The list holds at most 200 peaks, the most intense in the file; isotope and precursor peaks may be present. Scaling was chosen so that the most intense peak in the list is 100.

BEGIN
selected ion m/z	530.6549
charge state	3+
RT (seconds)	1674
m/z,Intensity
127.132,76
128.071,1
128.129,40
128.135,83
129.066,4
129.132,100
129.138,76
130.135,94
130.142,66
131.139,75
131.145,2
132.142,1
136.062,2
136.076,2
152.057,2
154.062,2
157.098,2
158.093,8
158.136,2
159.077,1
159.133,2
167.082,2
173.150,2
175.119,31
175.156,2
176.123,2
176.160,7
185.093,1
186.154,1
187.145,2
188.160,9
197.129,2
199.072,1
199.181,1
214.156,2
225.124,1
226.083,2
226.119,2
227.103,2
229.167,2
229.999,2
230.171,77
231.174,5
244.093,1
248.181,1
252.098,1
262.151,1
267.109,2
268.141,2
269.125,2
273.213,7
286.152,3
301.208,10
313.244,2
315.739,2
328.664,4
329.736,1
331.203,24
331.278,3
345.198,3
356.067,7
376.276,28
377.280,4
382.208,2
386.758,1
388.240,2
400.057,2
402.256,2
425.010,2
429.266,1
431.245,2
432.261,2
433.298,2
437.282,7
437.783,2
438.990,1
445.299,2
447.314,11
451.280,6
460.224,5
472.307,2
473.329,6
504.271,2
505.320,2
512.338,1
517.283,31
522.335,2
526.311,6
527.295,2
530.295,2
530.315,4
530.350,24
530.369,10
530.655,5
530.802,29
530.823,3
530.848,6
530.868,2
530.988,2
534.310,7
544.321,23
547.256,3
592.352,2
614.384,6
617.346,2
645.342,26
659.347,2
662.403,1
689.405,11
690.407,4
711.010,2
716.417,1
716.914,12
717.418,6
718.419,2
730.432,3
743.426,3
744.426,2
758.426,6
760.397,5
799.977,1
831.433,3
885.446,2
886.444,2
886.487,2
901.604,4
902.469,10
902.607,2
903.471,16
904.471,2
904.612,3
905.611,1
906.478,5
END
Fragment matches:
- reporter, 127.132
- reporter, 128.129
- reporter, 128.135
- reporter, 129.132
- reporter, 129.138
- reporter, 130.135
- reporter, 130.142
- reporter, 131.139
- reporter, 131.145
- reporter+i, 132.142
- tag ion, 230.171
- tag ion+i, 231.174
- a1, 273.213
- b1, 301.208
- b2²⁺, 329.736
- y1, 376.276
- y1+i, 377.280
- b3²⁺, 386.758
- b4²⁺, 451.280
- y2, 505.320
- p³⁺, 530.655
- y3, 592.352
- y4, 689.405
- y4+i, 690.407
Matches:
#1 [TMT6plex]-AK[TMT6plex]NEPSEK[TMT6plex] (confidence 0.90)
Modifications: a TMT 6/10/11-plex tag on the N-terminus, a TMT 6/10/11-plex tag on K2 and a TMT 6/10/11-plex tag on K8
Monoisotopic mass: 1588.9393 Da
Error: +2.2 ppm
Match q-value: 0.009
Order not shown by the fragments: none

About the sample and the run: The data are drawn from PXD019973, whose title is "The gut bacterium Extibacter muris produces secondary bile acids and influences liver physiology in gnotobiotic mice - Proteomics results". This sample is of Mus musculus origin. Conditions of this sample: material: liver. The digesting enzyme was trypsin. The measurements were made on Q Exactive HF.